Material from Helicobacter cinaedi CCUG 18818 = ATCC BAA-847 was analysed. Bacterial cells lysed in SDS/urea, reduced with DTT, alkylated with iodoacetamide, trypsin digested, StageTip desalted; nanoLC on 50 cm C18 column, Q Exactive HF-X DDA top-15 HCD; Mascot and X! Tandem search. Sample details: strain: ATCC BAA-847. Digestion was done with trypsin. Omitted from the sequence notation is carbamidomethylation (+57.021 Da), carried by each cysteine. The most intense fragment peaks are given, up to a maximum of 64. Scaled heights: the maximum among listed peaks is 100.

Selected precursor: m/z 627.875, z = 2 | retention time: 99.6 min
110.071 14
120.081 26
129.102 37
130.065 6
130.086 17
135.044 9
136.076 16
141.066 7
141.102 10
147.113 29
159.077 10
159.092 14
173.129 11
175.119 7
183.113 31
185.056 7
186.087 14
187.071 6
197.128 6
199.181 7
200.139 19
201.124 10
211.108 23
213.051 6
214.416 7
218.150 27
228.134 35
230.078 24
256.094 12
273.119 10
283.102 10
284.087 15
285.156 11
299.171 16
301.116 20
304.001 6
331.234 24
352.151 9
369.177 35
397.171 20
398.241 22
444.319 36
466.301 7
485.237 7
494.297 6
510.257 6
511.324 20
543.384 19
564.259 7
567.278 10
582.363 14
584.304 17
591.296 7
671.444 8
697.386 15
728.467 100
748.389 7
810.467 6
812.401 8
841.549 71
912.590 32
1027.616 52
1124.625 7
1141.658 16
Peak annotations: y1-H2O at 129.102; y1-NH3 at 130.086; y1 at 147.113; internal N(deam)A-CO at 159.077; internal GQ at 186.087; internal N(deam)A at 187.071; a2 at 200.139; y2-NH3 at 201.124; b2-NH3 at 211.108; y2 at 218.150; b2 at 228.134; internal NN(deam) at 230.078; internal GQV at 285.156; internal LGQ at 299.171; internal NN(deam)A at 301.116; y3 at 331.234; b4-NH3 at 397.171; internal LGQV at 398.241; y4 at 444.319; b5-NH3 at 510.257; y5 at 543.384; b6-NH3 at 567.278; b6 at 584.304; y6 at 671.444; y7 at 728.467; y8 at 841.549; y9 at 912.590; y10 at 1027.616; y11-NH3 at 1124.625; y11 at 1141.658
Shortlist: {"INN(deam)ALGQVLLAK": 0.99}
Modifications: deamidation on N3
Molecular formula: C56H99N15O17
Calculated mass: 1253.7343 Da
Matched intensity: 65%
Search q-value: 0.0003
Protein match: Tryptophan synthase beta chain (trpB, A0ABN0BAS4)
Taxon: Helicobacter cinaedi
Residues whose order the peaks leave open: none